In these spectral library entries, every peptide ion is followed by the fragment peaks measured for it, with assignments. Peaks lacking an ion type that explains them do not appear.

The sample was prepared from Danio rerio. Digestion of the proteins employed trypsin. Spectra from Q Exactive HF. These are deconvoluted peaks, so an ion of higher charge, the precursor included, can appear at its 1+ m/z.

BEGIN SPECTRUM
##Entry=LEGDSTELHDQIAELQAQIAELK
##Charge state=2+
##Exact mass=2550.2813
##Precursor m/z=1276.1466
 Peak m/z        RA Annotation
=============================
  260.197        34        y2
  371.233        13     y3-18
  389.237        20        y3
  460.278        72        y4
  573.362        39        y5
  701.423        31        y6
  705.334        10     b13^2
  714.298        14     b7-18
  732.307        11        b7
  772.450        43        y7
  890.441        11     b16^2
  900.522        19        y8
  925.939        11     b17^2
  954.456        15        a9
  982.454        48        b9
 1013.607        57        y9
 1069.065        29     y19^2
 1097.474        32       b10
 1142.629        32       y10
 1213.683        55       y11
 1225.536        50       b11
 1267.128        13    p-18^2
 1326.754        23       y12
 1338.617        88       b12
 1409.646        58       b13
 1454.815        31       y13
 1538.702        62       b14
 1569.848        40       y14
 1651.761        39       b15
 1706.915        52       y15
 1779.837        46       b16
 1819.975        31       y16
 1850.880        17       b17
 1978.916        38       b18
 2092.011        23       b19
 2309.157        48       y21
 2551.282       999         p
END SPECTRUM
Confidence: secure

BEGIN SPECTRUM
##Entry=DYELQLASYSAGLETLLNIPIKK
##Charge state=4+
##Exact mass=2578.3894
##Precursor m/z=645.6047
 Peak m/z        RA Annotation
=============================
  216.097        96  int(SAG)
  242.150       267  int(AGL)
  251.103       999        a2
  279.097       246        b2
  339.241        94  int(PIK)
  408.140       285        b3
  485.345       590        y4
  521.219       107        b4
  649.282        95        b5
  712.470       158        y6
  748.958       200     y14^2
  762.370       211        b6
  825.549       173        y7
 1039.682       341        y9
 1168.720       347       y10
END SPECTRUM
Confidence: secure

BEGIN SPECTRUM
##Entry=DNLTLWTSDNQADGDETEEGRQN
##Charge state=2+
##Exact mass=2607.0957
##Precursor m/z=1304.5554
 Peak m/z        RA Annotation
=============================
  215.141        79   int(LT)
  230.078       341        b2
  243.109        52     y2-18
  315.167        65        a3
  343.162       236        b3
  417.221        80        y3
  426.197       999     b4-18
  444.210       411        b4
  474.242       563        y4
  539.281       768     b5-18
  557.294       155        b5
  585.272        66     y5-18
  586.263        74     y5-17
  603.281       366        y5
  714.310        46     y6-18
  725.361        71     b6-18
  726.351       203     b6-17
  732.323       249        y6
  743.376       210        b6
  826.403        48     b7-18
  827.391        78     b7-17
  833.377       267        y7
  844.421        83        b7
  944.414        88     y8-18
  962.416       380        y8
 1077.438        79        y9
 1117.439       169    y10-17
 1134.467       555       y10
 1232.470        75    y11-17
 1249.490       467       y11
 1288.584        47       b11
 1320.529       614       y12
 1431.561       101    y13-17
 1448.578        90       y13
 1545.588       105    y14-17
 1562.629       362       y14
 1660.624        45    y15-17
 1677.660       327       y15
 1746.700        51    y16-18
 1747.662       195    y16-17
 1764.701       461       y16
 1847.729       329    y17-18
 1865.748       629       y17
 2034.786       232    y18-17
 2051.823       703       y18
 2164.885       134       y19
END SPECTRUM
Confidence: secure